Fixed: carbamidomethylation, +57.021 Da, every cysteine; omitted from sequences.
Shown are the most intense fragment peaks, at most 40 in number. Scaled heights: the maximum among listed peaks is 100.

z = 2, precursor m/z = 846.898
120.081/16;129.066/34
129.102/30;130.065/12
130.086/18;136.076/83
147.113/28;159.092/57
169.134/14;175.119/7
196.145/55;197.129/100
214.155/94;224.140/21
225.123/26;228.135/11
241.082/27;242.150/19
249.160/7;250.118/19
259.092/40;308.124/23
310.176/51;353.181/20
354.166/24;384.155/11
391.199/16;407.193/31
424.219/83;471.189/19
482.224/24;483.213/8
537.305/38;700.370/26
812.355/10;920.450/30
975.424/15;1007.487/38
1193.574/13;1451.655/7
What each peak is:
147.113	y1+ +K
310.176	y2+ +Y
424.219	y3+ +N
537.305	y4+ +I
700.370	y5+ +Y
920.450	y7+ +GY
1007.487	y8+ +S
1193.574	y9+ +W
1451.655	y11+ +EE
242.150	b2+ +QI
129.102	y1-H2O+
130.086	y1-NH3+
407.193	y3-NH3+
224.140	b2-H2O+
225.123	b2-NH3+
353.181	b3-H2O+
354.166	b3-NH3+
482.224	b4-H2O+
483.213	b4-NH3+
812.355	b7-H2O+
975.424	b8-H2O+
214.155	a2+
228.135	internal IN
241.082	internal EE-H2O
259.092	internal EE
308.124	internal SGY
384.155	internal GYY
391.199	internal YIN
471.189	internal SGYY
136.076	Y immonium
159.092	W immonium
Possible sequences:
#1 QIEEWSGYYINYK (0.99)
Modifications: none
Formula: C80H109N17O24
Monoisotopic mass: 1691.7831 Da
Cleavages seen: 9 of 12
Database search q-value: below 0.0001
Precursor neutral mass: 1691.781 Da

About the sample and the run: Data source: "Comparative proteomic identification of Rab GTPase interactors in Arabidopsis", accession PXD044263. The sample material stems from Arabidopsis thaliana. Conditions of this sample: strain: Col-0; material: roots; treatment: naphthyl acetic acid; dose: 5 µM; time: 3 days after treatment (17 days growth); medium: 0.3x Murashige and Skoog, 1% sucrose, liquid; extract: anti-GFP co-immunoprecipitation of crosslinked microsomes. Cleaved with trypsin. For these measurements the instrument was Q Exactive.